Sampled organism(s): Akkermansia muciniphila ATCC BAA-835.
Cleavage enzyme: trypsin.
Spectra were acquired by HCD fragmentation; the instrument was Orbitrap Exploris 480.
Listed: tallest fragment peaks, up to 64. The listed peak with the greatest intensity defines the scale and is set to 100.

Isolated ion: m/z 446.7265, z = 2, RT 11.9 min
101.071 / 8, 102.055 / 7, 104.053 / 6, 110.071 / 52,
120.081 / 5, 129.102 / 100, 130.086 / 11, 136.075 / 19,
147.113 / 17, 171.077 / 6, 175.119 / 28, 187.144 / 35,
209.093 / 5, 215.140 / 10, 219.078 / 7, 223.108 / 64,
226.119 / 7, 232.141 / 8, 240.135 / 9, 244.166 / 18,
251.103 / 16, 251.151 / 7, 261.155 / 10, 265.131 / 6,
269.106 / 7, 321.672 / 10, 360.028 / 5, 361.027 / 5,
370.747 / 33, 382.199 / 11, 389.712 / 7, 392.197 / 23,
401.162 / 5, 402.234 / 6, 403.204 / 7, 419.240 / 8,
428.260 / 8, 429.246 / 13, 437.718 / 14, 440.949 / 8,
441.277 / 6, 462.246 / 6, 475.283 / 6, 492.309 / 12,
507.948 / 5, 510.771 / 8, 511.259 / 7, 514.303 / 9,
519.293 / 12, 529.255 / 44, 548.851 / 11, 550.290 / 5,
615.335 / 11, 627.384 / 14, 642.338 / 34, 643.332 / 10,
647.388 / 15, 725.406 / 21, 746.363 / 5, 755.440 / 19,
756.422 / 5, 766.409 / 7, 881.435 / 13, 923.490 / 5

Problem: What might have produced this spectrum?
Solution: SYIHMGGK
Conf.: fairly high, 90%

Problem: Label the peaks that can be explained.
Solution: 129.102 (y1-H2O+), 223.108 (a2+), 110.071 (imm. H), 529.255 (y5+), 642.338 (y6+), 392.197 (y4+), 136.075 (imm. Y), 147.113 (y1+), 251.103 (b2+), 437.718 (precursor-H2O++), 130.086 (y1-NH3+), 321.672 (y6++), 261.155 (y3+), 403.204 (y7++), 104.053 (imm. M), 265.131 (y5++)

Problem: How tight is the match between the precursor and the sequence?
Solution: The calculated value is m/z 446.7209, and the resulting error is +12.5 ppm.

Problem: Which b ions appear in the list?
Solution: b2.